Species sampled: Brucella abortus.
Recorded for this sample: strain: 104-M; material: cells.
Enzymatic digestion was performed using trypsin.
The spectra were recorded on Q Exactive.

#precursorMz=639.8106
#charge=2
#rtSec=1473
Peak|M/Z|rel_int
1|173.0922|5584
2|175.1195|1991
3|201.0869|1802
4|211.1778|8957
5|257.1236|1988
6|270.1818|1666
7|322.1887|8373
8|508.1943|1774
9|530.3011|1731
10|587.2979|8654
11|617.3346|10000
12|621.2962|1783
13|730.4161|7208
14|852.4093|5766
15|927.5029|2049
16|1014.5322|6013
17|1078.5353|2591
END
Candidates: {"AESGGM[+15.9949]ISNQLR": "90%"}
PTMs: oxidation on M6
Calculated mass: 1277.6034 Da
Share of listed intensity explained: 50%
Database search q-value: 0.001
From protein: Valine--tRNA ligase (valS, Q57DG5)
Location: 122-133
Observed mass: 1277.607 Da
Assigned peaks: a2 = 173.0922, y1 = 175.1195, b2 = 201.0869, y4 = 530.3011, y5 = 617.3346, y6 = 730.4161, y9-64 = 927.5029, y10-64 = 1014.5322, y10 = 1078.5353